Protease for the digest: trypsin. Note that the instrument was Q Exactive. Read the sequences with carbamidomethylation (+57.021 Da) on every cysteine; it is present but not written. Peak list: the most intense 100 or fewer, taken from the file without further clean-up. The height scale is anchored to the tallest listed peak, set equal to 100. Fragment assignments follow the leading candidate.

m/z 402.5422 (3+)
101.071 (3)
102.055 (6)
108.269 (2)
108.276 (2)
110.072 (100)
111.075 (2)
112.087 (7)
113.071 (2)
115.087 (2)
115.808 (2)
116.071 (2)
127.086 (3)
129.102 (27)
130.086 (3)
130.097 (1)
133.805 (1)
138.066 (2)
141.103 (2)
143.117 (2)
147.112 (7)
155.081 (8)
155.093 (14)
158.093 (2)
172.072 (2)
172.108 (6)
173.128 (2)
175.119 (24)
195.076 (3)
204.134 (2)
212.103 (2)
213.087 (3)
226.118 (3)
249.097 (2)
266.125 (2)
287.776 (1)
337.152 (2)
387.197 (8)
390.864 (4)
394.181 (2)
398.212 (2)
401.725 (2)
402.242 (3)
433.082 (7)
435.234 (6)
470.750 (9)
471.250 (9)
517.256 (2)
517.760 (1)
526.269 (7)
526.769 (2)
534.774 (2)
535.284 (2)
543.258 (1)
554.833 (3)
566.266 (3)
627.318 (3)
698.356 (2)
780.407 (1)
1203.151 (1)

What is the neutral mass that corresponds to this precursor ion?
Applying (m/z − 1.00728) × 3 yields 1204.605 Da.

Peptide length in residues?
The peptide has 11 residues.

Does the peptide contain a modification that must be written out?
Negative.

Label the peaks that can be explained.
ion	m/z
y(1)	175.119
y(3)	387.197
y(8)++	435.234
y(9)++	470.750
y(10)++	534.774
b(2)	266.125
b(4)	394.181
y(1)-NH3	158.093
y(4)-NH3	526.269
y(5)-NH3	627.318
y(6)-NH3	698.356
y(7)-NH3++	398.212
b(2)-NH3	249.097
int(GP-CO)	127.086
int(GP)	155.081
int(PD)	213.087
int(AGP)	226.118
imm Q	101.071
imm H	110.072
imm R-NH3	112.087
imm H iso1	111.075
y(9)++ iso1	471.250

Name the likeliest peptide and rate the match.
* HQAGPATRPDR (confidence 0.99)

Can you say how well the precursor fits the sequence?
Expected m/z 402.5426; deviation -1.1 ppm.

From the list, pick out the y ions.
y1, y3, y8, y9 and y10.